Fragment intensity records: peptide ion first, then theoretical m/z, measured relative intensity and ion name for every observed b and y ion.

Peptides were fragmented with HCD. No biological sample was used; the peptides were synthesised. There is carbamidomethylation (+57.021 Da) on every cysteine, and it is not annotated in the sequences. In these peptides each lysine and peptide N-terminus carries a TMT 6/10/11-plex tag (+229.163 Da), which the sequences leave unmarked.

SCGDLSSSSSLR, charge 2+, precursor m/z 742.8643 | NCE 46
175.119 68 y1
288.203 10 y2
317.202 15 b1
375.235 6 y3
462.267 6 y4
477.233 10 b2
534.254 9 b3
549.299 4 y5
636.331 5 y6
649.281 100 b4
723.363 6 y7
762.365 22 b5
836.447 28 y8
849.397 14 b6
936.429 5 b7
951.474 1 y9
1008.496 3 y10
1023.461 3 b8
1110.494 2 b9
1168.526 2 y11

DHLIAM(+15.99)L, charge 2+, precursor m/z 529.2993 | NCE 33
132.102 3 y1
279.137 33 y2
345.197 9 b1
350.174 24 y3
354.716 48 b4 2+
390.234 100 b5 2+
463.258 3 y4
463.752 43 b6 2+
482.256 59 b2
595.340 85 b3
708.424 60 b4
779.461 32 b5
926.497 2 b6

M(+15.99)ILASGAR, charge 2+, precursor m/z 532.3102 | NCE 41
175.119 100 y1
246.156 3 y2
303.178 8 y3
377.206 9 b1
390.210 8 y4
461.247 14 y5
490.290 7 b2
574.331 18 y6
603.374 6 b3
674.411 4 b4
687.415 26 y7
761.443 2 b5
818.464 4 b6

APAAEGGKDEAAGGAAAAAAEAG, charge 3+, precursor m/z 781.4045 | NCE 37
147.076 8 y2
276.119 3 y3
301.207 33 b1
347.156 1 y4
418.193 1 y5
469.297 12 b3
540.334 20 b4
570.843 23 b8 2+
628.356 29 b9 2+
669.377 16 b5
692.877 39 b10 2+
726.398 4 b6
728.396 57 b11 2+
763.914 49 b12 2+
783.420 3 b7
792.425 23 b13 2+
820.936 95 b14 2+
856.454 100 b15 2+
891.973 77 b16 2+
927.492 49 b17 2+
963.010 26 b18 2+
998.529 10 b19 2+
1034.047 1 b20 2+

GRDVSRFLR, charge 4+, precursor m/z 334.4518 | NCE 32
175.119 100 y1
218.139 3 y3 2+
222.150 20 b2 2+
279.664 82 b3 2+
287.192 27 b1
288.203 73 y2
296.190 5 y4 2+
300.845 44 b6 3+
329.198 12 b4 2+
339.706 73 y5 2+
349.868 8 b7 3+
350.205 9 y8 3+
372.714 25 b5 2+
389.240 99 y6 2+
435.271 86 y3
446.754 52 y7 2+
450.764 3 b6 2+
524.298 3 b7 2+
657.388 2 b4
744.420 5 b5

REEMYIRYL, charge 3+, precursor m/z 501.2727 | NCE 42
132.102 59 y1
193.639 24 b1 2+
258.161 13 b2 2+
295.165 17 y2
322.682 72 b3 2+
386.271 22 b1
388.202 59 b4 2+
451.266 67 y3
469.734 100 b5 2+
526.276 28 b6 2+
564.350 48 y4
644.357 13 b3
727.414 50 y5
775.397 15 b4
858.454 22 y6
938.460 17 b5
987.497 7 y7
1116.539 7 y8

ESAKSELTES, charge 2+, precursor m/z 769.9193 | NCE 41
235.092 1 y2
336.140 1 y3
359.213 25 b1
446.245 12 b2
481.290 11 b5 2+
517.282 13 b3
545.811 100 b6 2+
602.353 38 b7 2+
652.877 26 b8 2+
717.398 31 b9 2+
874.540 3 b4
961.572 1 b5
1022.557 5 y7
1090.615 7 b6
1093.594 5 y8
1180.626 9 y9
1203.698 2 b7

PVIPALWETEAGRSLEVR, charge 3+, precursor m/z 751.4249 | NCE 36
175.119 62 y1
274.187 100 y2
327.223 2 b1
426.291 44 b2
444.257 19 y8 2+
539.375 66 b3
559.302 23 y10 2+
603.346 11 y5
707.465 32 b5
716.863 3 y12 2+
820.549 49 b6
825.464 7 b13 2+
857.450 52 y15 2+
868.980 6 b14 2+
887.506 9 y8
913.992 16 y16 2+
925.522 8 b15 2+
963.526 10 y17 2+
990.044 71 b16 2+
1016.548 8 y9
1039.578 19 b17 2+
1117.596 6 y10
1135.671 8 b8

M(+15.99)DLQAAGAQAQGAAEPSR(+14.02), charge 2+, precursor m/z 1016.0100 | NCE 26
189.135 29 y1
373.219 100 y3
377.206 31 b1
492.233 75 b2
502.262 20 y4
605.317 35 b3
701.358 27 y7
733.375 43 b4
804.412 39 b5
875.449 52 b6
900.453 41 y9
1028.512 31 y10
1131.567 33 b9
1156.571 74 y12
1227.608 37 y13
1298.645 56 y14
1330.662 23 b11
1426.703 35 y15
1539.787 61 y16
1654.814 22 y17
1658.801 50 b15

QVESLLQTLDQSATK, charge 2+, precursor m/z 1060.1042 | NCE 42
358.229 100 b1
376.276 39 y1
457.297 32 b2
477.323 25 y2
548.361 15 y3
586.340 41 b3
635.393 13 y4
673.372 44 b4
763.451 13 y5
786.456 25 b5
878.478 6 y6
899.540 14 b6
991.562 3 y7
1027.599 6 b7
1092.610 4 y8
1128.646 2 b8
1220.668 2 y9
1333.752 2 y10
1356.757 2 b10

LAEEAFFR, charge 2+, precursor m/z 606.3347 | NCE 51
175.119 88 y1
322.187 15 y2
343.254 58 b1
414.291 48 b2
469.256 7 y3
540.293 22 y4
543.334 91 b3
669.336 9 y5
672.377 100 b4
743.414 18 b5
798.378 2 y6
869.415 5 y7